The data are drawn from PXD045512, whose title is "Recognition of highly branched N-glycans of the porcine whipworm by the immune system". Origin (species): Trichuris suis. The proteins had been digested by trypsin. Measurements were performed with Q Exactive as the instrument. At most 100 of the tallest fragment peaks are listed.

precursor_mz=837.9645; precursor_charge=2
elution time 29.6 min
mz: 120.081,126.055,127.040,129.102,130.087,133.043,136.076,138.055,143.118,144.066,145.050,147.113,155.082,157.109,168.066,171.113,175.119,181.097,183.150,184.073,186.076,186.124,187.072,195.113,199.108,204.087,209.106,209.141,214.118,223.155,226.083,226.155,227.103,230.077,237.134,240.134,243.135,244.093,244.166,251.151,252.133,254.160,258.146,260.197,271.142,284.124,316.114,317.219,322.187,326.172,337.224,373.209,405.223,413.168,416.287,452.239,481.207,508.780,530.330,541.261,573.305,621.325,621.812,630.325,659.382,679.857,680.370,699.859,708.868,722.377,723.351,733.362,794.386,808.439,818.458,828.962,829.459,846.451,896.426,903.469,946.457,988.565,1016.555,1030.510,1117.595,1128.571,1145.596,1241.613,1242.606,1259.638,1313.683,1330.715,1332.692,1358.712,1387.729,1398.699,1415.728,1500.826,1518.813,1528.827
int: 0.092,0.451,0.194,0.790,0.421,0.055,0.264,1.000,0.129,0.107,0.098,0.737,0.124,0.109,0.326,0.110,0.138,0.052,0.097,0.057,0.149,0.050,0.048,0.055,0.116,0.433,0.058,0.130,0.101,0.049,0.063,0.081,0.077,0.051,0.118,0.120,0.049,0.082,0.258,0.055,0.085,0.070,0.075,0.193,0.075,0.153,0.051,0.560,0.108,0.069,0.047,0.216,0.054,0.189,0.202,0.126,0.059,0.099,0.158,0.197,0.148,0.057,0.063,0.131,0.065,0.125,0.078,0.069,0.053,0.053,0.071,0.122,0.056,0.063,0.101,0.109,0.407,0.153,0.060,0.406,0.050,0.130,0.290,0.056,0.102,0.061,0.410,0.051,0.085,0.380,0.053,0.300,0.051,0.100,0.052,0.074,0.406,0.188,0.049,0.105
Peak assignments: 147.113 y1 +K, 260.197 y2 +I, 317.219 y3 +G, 416.287 y4 +V, 530.330 y5 +N, 1518.813 y14, 254.160 b2 +RP, 733.362 b6, 846.451 b7 +L, 903.469 b8 +G, 452.239 b8^2+, 1016.555 b9 +L, 508.780 b9^2+, 1145.596 b10 +E, 573.305 b10^2+, 1259.638 b11 +N, 630.325 b11^2+, 1358.712 b12 +V, 679.857 b12^2+, 1415.728 b13 +G, 129.102 y1-H2O, 130.087 y1-NH3, 237.134 b2-NH3, 1128.571 b10-NH3, 1242.606 b11-NH3, 621.812 b11-NH3^2+, 1398.699 b13-NH3, 699.859 b13-NH3^2+, 818.458 a7, 988.565 a9, 1117.595 a10, 1330.715 a12, 1387.729 a13, 828.962 precursor-H2O^2+, 143.118 internal LG-CO, 171.113 internal LG, 186.124 internal NV-CO, 214.118 internal NV, 226.083 internal EN-H2O, 243.135 internal LE, 244.093 internal EN, 271.142 internal NVG, 136.076 imm(Y)
Top hit: RPYTTNLGLENVGIK, confident, 99%
Formula: C74H123N21O23
Intensity explained: 53%
Order not fixed by the main ion series: Y3-N6